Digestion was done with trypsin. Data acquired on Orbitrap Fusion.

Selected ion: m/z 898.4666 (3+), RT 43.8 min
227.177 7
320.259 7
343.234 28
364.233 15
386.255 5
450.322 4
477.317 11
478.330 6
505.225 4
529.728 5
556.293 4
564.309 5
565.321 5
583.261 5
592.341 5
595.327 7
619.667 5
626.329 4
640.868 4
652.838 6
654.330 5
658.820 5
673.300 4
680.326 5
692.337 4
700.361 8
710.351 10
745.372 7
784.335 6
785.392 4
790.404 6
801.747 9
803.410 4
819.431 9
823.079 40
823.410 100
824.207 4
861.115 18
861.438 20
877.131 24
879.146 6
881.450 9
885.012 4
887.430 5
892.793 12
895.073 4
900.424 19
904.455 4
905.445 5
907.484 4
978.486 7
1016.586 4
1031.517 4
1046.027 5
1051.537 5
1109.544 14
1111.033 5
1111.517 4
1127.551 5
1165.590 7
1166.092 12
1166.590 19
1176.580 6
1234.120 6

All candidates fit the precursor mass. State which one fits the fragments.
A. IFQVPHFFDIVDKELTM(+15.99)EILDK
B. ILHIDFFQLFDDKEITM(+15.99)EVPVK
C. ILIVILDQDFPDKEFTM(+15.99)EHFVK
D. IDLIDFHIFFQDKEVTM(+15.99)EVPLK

B, ILHIDFFQLFDDKEITM(+15.99)EVPVK. Compare the matched b and y ions: 0 for A, 15 for B, 2 for C and 5 for D.

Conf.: 0.99
Assignments:
  227.18 b(2)
  343.23 y(3)
  364.23 b(3)
  477.32 b(4)
  564.31 b(9)²⁺
  592.34 b(5)
  595.33 y(10)²⁺
  652.84 y(11)²⁺
  700.36 y(6)-H2O
  710.35 y(12)²⁺
  819.43 y(7)
  823.08 y(20)³⁺
  823.41 y(20)³⁺ isotope
  877.13 parent-CH4SO³⁺
  881.45 b(14)²⁺
  892.79 parent-NH3³⁺
  904.46 y(15)²⁺
  1051.54 y(17)²⁺
  1165.59 y(19)²⁺
  1166.09 y(19)²⁺ isotope
  1166.59 y(19)²⁺ 2nd isotope
  1234.12 y(20)²⁺